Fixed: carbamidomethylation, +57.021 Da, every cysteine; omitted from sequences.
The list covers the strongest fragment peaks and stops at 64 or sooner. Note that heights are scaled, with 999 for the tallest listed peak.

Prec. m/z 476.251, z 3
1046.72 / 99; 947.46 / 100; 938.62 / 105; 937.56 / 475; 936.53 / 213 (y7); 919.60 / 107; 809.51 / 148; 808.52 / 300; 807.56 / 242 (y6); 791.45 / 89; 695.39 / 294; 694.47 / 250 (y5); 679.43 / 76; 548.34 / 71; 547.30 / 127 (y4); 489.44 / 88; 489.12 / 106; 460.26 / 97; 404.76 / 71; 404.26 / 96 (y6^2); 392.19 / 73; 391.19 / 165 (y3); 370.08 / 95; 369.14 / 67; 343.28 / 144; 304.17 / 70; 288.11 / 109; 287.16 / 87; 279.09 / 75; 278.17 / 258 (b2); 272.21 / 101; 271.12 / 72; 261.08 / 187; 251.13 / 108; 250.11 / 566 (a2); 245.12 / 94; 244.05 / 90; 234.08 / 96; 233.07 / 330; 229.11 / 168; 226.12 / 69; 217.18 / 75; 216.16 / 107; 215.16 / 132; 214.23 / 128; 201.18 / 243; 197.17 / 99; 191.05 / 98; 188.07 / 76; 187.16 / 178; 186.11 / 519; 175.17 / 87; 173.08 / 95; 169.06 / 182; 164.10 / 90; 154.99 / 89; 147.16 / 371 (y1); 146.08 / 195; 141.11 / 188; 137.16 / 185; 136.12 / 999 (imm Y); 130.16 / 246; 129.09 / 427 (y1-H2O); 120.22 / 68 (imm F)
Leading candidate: NYNVELFRPFK, probability 99%
Calculated mass: 1425.7405 Da | Matched intensity: 34% | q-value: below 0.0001 | Protein match: Uncharacterized protein (AB1Y20_012916, A0AB34IMQ0) | Residues: 92-102 | Stretches of unproven order: N1-Y2, N3-V4, P9-F10

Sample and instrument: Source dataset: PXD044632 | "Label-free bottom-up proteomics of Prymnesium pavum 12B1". This sample is of Prymnesium parvum origin. Sample conditions: strain: 12B1; material: lyophilized cell pellet; extract: tryptic peptides (urea/SDS lysate). Digestion was done with trypsin. Instrument and fragmentation method: Orbitrap Fusion, HCD. The fragment scans are low resolution (about ±0.5 m/z).